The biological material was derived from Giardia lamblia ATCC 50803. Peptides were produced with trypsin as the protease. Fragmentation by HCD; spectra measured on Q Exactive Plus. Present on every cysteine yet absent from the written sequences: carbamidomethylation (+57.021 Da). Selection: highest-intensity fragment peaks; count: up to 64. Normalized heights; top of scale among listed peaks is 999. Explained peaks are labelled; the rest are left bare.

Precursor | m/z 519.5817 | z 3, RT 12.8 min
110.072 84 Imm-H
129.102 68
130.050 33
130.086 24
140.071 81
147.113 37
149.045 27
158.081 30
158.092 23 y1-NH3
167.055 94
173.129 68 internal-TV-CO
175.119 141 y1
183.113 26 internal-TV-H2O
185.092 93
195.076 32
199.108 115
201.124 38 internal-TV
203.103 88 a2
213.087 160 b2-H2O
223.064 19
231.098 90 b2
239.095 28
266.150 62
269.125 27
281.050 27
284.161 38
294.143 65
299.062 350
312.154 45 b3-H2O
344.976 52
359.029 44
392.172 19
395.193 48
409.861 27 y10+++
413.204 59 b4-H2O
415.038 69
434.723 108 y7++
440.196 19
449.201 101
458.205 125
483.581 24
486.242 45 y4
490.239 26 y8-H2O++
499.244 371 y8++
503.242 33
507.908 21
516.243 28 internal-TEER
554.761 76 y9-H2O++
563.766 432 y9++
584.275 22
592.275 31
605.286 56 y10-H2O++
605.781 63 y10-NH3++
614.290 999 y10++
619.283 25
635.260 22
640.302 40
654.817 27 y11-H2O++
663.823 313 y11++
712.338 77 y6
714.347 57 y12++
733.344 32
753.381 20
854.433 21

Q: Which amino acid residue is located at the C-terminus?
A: R (arginine).

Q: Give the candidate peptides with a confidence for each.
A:
1) ETVTEERPESSHR (confidence 0.99)